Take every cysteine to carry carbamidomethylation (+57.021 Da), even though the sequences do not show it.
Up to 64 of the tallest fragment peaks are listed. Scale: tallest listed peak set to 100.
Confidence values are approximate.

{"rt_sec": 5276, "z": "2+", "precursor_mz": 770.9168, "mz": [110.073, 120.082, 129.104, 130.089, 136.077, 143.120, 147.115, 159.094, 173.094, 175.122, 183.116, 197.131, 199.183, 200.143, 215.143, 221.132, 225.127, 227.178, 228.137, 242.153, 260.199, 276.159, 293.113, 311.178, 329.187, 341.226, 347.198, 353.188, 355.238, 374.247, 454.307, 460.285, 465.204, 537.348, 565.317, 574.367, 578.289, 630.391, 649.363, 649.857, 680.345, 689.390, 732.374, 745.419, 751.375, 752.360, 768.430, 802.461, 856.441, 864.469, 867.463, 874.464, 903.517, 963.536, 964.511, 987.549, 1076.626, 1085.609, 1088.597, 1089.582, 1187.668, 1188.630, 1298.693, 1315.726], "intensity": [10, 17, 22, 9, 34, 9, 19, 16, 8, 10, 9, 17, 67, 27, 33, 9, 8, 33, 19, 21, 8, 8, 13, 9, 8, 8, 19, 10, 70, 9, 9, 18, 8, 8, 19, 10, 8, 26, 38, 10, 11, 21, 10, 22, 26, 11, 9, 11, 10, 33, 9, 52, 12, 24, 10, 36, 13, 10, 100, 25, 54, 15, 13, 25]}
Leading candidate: TAYELVLADGSFVR
Reliability: 95%
Next best: none
Modified residues: none; Monoisotopic mass: 1539.7933 Da; Error: +16.7 ppm; Matched intensity: 15%; Bond coverage: 7 of 13; Peptide ends: one end was not made by the enzyme; Stretches of unproven order: T1-A2, Y3-E4, L7-A8, G10-V13
Peak annotations:
mz,ion
120.08,imm(F)
136.08,imm(Y)
173.09,b2
175.12,y1
465.20,b4
565.32,y5
578.29,b5
680.35,y6
864.47,y8
963.54,y9
1076.63,y10

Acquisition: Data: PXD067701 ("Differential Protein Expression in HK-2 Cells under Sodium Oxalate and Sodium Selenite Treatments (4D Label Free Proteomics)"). The material is from Homo sapiens. The sample: strain: HK-2; material: cells; treatment: sodium oxalate. The protease here was trypsin. The instrument was Q Exactive, and the fragmentation method was HCD.